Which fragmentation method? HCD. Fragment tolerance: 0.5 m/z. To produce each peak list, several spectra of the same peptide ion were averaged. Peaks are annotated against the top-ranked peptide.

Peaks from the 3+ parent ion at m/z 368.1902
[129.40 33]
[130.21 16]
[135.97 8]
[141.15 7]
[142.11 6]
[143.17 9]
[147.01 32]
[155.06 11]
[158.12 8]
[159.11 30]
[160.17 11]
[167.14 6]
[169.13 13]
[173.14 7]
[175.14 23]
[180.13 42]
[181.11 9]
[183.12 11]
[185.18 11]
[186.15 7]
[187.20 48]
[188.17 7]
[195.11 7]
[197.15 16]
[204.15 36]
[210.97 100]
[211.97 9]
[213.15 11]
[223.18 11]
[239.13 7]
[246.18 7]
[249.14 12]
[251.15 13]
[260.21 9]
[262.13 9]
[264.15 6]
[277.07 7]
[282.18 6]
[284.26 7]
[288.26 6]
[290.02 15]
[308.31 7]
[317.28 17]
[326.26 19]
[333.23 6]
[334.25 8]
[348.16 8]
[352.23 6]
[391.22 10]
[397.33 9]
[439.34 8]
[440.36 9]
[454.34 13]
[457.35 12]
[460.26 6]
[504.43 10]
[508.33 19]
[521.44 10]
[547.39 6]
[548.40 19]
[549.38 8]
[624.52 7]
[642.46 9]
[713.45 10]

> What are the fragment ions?
147.01,y1+ +K
204.15,y2+ +G
317.28,y3+ +I
159.11,y3++
454.34,y4+ +H
642.46,y6+ +ST
713.45,y7+ +A
548.40,b5+
187.20,y2-NH3+
549.38,b5+ iso1

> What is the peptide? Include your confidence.
LM[Oxidation]EASTHIGK (firm)